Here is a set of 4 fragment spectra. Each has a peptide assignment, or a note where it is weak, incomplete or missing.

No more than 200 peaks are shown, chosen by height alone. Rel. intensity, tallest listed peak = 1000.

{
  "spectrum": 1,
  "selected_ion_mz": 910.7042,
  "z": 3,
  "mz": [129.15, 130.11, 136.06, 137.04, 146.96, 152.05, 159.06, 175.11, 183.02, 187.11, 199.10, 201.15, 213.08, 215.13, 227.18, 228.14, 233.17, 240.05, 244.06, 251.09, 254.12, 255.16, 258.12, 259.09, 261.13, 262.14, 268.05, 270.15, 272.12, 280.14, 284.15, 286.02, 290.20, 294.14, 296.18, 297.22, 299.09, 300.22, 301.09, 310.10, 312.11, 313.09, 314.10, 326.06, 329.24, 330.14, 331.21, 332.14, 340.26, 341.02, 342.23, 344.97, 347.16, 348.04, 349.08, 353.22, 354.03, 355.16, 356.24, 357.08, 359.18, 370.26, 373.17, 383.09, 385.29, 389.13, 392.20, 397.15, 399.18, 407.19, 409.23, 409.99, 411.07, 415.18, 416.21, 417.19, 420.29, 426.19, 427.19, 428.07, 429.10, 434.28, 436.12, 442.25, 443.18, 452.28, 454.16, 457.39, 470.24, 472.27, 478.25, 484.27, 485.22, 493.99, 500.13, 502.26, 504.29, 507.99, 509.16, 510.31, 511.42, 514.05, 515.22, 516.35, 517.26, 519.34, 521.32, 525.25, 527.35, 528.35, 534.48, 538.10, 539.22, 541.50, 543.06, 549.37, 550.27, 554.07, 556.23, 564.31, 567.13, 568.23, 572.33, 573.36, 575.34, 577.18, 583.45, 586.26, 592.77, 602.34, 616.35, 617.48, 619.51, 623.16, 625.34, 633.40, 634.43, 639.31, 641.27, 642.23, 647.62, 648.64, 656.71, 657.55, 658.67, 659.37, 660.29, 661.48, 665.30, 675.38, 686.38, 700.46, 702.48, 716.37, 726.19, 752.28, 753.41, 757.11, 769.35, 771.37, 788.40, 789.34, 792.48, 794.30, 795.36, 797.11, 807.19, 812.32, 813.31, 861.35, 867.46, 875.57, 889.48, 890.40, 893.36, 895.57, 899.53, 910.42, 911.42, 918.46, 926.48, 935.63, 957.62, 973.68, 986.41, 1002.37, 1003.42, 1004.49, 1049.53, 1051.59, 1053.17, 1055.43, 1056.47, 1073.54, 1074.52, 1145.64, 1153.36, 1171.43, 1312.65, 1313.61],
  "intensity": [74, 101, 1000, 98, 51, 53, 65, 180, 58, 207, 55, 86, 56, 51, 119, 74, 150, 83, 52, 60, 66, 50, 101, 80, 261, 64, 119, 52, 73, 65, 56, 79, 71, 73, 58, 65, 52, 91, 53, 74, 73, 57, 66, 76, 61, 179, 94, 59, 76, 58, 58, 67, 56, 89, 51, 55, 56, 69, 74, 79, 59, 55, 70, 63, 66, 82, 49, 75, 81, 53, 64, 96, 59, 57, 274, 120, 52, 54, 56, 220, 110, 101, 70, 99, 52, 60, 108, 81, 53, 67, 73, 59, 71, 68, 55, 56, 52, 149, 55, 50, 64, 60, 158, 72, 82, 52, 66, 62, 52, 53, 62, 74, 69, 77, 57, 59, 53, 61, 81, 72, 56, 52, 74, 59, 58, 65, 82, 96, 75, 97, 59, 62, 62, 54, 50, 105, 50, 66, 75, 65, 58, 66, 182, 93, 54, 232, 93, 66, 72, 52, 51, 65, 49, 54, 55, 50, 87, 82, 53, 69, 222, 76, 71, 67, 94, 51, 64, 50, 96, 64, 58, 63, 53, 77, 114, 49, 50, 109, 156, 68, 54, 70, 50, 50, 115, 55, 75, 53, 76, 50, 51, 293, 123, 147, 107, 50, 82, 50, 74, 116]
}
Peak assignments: 175.11 (y1 +R), 290.20 (y2 +D), 757.11 (y7), 261.13 (b2 +LF), 392.20 (b3 +M), 521.32 (b4 +E), 893.36 (b7 +QED), 1049.53 (b9 +VG), 359.18 (y3-H3PO4), 416.21 (y4-H3PO4), 515.22 (y5-H3PO4), 602.34 (y6-H3PO4), 659.37 (y7-H3PO4), 788.40 (y8-H3PO4), 1171.43 (y11-H3PO4), 586.26 (y11-H3PO4²⁺), 233.17 (a2), 516.35 (y5-H3PO4 13C), 660.29 (y7-H3PO4 13C), 789.34 (y8-H3PO4 13C)
Hits:
- LFMEQEDVGLGELSS[+79.9663]EEGSVGS[+79.9663]DR (35%)
- LFMEQEDVGLGELS[+79.9663]SEEGSVGS[+79.9663]DR (35%)
- LFMEQEDVGLGELSS[+79.9663]EEGS[+79.9663]VGSDR (15%)
- LFMEQEDVGLGELS[+79.9663]SEEGS[+79.9663]VGSDR (15%)
Too few site-determining ions to place the modification firmly.
Source protein: WASH complex subunit 2 (Washc2, Q6PGL7)
Protein's organism: Mus musculus

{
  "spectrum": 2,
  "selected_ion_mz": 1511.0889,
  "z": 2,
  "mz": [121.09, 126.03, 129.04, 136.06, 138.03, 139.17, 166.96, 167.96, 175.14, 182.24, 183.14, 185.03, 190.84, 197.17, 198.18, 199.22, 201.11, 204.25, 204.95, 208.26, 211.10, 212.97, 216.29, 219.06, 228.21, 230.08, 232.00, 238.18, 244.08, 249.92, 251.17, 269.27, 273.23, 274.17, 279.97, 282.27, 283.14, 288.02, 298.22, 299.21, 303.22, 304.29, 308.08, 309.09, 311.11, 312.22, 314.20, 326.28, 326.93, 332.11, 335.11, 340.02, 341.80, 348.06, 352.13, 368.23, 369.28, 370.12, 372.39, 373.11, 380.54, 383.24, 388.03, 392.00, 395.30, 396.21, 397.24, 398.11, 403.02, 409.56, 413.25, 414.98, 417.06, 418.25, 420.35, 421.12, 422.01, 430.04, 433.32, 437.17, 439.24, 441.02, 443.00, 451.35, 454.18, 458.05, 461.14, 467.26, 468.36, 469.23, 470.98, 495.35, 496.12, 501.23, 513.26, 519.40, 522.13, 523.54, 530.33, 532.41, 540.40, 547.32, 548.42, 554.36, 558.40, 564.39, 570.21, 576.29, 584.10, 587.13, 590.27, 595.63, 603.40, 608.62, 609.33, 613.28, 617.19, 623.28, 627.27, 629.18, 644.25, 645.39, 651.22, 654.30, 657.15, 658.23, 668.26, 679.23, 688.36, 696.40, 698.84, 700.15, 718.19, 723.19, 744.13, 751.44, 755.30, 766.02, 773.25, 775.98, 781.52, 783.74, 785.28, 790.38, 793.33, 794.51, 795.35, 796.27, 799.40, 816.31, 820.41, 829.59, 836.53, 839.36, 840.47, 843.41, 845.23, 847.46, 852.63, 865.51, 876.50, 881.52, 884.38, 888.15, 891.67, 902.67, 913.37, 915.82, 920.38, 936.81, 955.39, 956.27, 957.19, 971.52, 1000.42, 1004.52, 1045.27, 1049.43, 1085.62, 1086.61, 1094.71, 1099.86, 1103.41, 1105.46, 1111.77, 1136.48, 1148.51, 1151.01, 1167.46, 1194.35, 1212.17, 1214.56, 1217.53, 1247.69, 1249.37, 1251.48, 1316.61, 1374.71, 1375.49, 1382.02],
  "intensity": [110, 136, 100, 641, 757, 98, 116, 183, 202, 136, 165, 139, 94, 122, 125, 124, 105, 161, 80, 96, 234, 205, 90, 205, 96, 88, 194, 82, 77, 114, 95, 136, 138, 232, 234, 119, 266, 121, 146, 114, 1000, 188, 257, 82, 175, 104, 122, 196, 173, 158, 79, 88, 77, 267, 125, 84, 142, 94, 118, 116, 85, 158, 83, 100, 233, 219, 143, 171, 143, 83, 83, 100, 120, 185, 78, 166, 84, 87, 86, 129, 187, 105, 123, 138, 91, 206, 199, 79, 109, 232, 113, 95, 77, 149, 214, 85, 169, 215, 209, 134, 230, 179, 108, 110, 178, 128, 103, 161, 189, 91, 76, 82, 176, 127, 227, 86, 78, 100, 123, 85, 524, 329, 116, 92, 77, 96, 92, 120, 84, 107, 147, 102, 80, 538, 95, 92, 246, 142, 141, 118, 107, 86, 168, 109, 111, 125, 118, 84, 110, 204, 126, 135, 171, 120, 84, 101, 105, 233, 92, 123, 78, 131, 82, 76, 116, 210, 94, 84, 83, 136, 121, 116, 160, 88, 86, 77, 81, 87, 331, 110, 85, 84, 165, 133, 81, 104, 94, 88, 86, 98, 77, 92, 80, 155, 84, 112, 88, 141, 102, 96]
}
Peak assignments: nothing assigned
Hits: not identified

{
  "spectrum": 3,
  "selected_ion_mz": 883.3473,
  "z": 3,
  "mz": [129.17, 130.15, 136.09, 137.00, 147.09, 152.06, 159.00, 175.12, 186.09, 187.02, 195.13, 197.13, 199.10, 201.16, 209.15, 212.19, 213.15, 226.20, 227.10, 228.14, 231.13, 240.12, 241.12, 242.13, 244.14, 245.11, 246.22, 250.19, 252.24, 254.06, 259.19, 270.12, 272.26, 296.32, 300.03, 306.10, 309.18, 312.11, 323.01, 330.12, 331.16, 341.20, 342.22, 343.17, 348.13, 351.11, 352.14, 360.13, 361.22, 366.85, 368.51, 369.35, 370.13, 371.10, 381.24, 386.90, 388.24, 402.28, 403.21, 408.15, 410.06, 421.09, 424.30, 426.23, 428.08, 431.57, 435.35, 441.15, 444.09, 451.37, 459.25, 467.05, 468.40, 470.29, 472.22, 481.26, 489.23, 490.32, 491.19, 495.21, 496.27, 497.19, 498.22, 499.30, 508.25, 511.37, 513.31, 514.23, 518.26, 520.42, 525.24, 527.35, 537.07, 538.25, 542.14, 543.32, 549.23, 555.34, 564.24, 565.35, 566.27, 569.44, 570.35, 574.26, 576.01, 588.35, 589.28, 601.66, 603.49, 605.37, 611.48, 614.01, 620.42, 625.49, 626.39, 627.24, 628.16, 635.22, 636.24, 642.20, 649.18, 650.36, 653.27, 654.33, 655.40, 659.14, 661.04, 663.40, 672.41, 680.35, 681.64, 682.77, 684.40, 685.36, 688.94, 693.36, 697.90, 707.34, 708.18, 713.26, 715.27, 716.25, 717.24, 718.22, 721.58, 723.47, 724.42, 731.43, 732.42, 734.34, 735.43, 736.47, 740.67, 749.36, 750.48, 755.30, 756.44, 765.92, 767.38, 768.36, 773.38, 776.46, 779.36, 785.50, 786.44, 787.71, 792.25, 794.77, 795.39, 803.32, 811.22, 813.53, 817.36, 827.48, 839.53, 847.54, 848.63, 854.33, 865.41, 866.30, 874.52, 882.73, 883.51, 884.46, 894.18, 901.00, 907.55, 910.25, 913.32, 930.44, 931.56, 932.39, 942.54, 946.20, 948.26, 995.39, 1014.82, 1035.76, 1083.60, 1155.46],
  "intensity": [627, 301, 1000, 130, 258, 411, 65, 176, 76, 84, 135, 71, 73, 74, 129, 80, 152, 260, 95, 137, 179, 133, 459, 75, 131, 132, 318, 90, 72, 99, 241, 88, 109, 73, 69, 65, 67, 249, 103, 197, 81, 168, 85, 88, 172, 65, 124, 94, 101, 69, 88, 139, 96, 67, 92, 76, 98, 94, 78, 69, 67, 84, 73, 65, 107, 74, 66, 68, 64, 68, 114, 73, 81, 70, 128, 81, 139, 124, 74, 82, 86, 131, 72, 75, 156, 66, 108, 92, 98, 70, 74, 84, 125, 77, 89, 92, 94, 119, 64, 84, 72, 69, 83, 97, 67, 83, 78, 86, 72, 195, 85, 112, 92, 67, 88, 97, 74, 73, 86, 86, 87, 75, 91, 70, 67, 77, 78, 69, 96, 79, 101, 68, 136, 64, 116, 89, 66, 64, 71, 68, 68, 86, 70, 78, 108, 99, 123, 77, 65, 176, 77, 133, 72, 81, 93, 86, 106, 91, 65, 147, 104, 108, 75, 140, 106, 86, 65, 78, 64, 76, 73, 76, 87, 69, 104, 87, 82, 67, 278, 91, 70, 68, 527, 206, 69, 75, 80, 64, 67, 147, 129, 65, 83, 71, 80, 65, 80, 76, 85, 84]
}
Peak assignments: 147.09 (y1 +K), 246.22 (y2 +V), 361.22 (y3 +D), 490.32 (y4 +E), 605.37 (y5 +D), 734.34 (y6 +E), 749.36 (y12²⁺), 226.20 (b2 +KP), 341.20 (b3 +D), 129.17 (y1-H2O), 472.22 (y4-H2O), 930.44 (y8-H3PO4), 209.15 (b2-NH3), 381.24 (b4-NH3), 736.47 (b7-H2O), 735.43 (y6 13C)
Hits:
- KPDGVKEST[+79.9663]ES[+79.9663]SNTT[+79.9663]IEDEDVK (10%)
- KPDGVKEST[+79.9663]ESS[+79.9663]NTT[+79.9663]IEDEDVK (10%)
- KPDGVKES[+79.9663]TES[+79.9663]SNTT[+79.9663]IEDEDVK (10%)
- KPDGVKES[+79.9663]TESS[+79.9663]NTT[+79.9663]IEDEDVK (5%)
Too few site-determining ions to place the modification firmly.

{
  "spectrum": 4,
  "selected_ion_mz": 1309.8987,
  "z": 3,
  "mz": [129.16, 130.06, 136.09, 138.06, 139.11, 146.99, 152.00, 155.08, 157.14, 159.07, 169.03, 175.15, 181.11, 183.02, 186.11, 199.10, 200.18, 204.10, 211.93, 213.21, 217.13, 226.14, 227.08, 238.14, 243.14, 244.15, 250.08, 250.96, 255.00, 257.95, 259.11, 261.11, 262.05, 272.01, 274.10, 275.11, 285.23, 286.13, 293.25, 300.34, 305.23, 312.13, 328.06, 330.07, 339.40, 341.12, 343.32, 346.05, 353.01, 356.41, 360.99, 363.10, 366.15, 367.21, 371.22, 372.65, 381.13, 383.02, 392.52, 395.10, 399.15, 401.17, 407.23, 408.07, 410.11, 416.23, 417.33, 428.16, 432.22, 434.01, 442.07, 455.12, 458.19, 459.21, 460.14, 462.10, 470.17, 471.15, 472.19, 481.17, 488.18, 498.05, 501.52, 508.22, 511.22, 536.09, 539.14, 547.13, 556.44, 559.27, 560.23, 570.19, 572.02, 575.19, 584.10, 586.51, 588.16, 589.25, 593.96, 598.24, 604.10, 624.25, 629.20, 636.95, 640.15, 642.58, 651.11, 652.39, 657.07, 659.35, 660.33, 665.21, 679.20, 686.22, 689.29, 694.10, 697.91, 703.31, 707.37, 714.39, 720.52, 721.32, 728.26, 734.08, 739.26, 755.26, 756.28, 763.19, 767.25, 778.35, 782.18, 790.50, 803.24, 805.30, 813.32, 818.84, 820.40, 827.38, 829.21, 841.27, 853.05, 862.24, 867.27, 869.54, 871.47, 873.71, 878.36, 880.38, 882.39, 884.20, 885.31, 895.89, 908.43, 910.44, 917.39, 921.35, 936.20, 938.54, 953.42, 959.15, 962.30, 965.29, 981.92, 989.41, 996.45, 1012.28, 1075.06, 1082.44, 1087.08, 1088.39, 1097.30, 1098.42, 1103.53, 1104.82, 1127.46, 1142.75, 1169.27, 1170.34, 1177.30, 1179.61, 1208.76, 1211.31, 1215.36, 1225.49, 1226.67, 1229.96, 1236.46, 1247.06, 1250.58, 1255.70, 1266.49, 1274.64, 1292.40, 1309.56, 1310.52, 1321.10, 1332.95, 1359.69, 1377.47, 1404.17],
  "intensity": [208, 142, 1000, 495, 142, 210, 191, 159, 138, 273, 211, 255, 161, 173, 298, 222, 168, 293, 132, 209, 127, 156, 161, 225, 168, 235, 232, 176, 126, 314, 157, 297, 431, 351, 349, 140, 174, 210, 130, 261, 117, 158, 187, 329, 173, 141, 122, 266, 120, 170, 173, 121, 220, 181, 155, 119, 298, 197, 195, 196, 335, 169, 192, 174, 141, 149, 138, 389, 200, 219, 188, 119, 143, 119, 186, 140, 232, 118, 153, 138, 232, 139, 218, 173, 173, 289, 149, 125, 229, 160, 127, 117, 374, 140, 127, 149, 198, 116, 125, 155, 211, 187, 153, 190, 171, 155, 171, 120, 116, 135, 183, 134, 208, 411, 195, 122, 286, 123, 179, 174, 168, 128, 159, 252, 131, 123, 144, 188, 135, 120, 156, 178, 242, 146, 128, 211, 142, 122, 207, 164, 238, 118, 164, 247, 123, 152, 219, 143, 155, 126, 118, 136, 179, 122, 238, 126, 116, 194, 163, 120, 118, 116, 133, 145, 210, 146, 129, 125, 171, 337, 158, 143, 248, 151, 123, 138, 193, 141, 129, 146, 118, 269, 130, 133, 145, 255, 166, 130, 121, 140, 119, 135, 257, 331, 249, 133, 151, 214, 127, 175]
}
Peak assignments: nothing assigned
Hits: not identified

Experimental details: Sample origin: Mus musculus. Run on Orbitrap Fusion Lumos. Fragment m/z values are accurate only to about 0.5.